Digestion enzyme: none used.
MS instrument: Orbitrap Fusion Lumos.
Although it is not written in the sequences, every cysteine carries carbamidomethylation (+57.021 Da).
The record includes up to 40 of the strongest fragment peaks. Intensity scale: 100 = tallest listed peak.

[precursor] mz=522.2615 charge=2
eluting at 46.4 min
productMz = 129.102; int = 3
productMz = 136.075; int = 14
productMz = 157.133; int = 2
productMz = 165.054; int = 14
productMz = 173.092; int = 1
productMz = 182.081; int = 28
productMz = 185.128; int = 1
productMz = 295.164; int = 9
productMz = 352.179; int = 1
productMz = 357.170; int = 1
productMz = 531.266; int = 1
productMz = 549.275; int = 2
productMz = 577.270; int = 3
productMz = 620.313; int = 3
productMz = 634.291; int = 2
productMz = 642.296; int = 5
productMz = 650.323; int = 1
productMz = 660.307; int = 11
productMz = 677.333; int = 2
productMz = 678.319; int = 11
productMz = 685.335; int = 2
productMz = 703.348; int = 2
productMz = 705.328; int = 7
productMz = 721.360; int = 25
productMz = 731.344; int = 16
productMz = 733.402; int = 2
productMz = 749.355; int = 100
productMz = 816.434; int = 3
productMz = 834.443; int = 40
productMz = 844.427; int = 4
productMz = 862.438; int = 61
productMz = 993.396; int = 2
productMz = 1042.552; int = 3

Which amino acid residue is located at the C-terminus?
Tyrosine, Y.

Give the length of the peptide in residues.
Its length is 9 residues.

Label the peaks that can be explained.
182.081 = y1 +Y; 295.164 = y2 +L; 577.270 = b5; 678.319 = b6 +T; 749.355 = b7 +A; 862.438 = b8 +L; 660.307 = b6-H2O; 731.344 = b7-H2O; 844.427 = b8-H2O; 549.275 = a5; 650.323 = a6; 721.360 = a7; 834.443 = a8; 157.133 = int AL-CO; 173.092 = int AT; 185.128 = int AL; 136.075 = imm(Y)

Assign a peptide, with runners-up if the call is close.
EGRYATALY
Match confidence: 99%

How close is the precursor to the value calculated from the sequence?
That is an error of +0.1 ppm, since the calculated m/z is 522.2615.

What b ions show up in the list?
b5, b6, b7 and b8.